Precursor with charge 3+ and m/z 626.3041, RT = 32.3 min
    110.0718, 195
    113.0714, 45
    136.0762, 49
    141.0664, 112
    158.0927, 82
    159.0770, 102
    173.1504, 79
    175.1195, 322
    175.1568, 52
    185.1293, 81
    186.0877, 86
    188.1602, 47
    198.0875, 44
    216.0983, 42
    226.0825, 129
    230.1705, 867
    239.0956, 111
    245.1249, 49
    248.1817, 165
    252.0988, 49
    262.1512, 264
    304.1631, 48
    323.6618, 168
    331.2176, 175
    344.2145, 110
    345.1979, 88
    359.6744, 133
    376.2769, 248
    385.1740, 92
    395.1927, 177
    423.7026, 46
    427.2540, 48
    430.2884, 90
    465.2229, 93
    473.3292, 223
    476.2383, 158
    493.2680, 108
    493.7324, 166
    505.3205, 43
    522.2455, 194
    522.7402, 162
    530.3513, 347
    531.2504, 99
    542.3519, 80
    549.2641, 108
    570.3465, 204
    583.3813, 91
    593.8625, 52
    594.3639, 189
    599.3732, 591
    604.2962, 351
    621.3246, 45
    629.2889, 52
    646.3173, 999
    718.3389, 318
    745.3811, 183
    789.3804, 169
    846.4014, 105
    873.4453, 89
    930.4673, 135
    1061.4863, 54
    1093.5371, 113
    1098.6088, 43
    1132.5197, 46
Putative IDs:
1. (+229.16)-DMQNAGTGGAVPSAESR, high, 99%
Mods: a TMT 6/10/11-plex tag on the N-terminus
Precursor error: -2.3 ppm
Cleavages seen: 14 of 16
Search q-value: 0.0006
Source protein: Dedicator of cytokinesis 8 (DOCK8, I3KD30)
Position in protein: 812-828
Taxon: Oreochromis niloticus
Marked peaks: y6 646.3173, intact tag 230.1705, b3 604.2962, y1 175.1195, b4 718.3389, y2 262.1512, y7 745.3811, b5 789.3804, y6^2 323.6618, b2 476.2383, y10 930.4673, y5 549.2641, b6 846.4014, y5-H2O 531.2504, PSAE internal 385.1740, y9 873.4453, b1 345.1979, GGA internal 186.0877, y1-NH3 158.0927, b9 1061.4863, y6-NH3 629.2889, y2-NH3 245.1249, b10 1132.5197, GTG-H2O internal 198.0875, GTG internal 216.0983

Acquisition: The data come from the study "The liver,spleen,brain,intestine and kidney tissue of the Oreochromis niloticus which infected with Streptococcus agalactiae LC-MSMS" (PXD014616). Derived from Oreochromis niloticus niloticus. The sample: fraction: 5. The sample was digested using trypsin. Instrument: Q Exactive; fragmentation: HCD.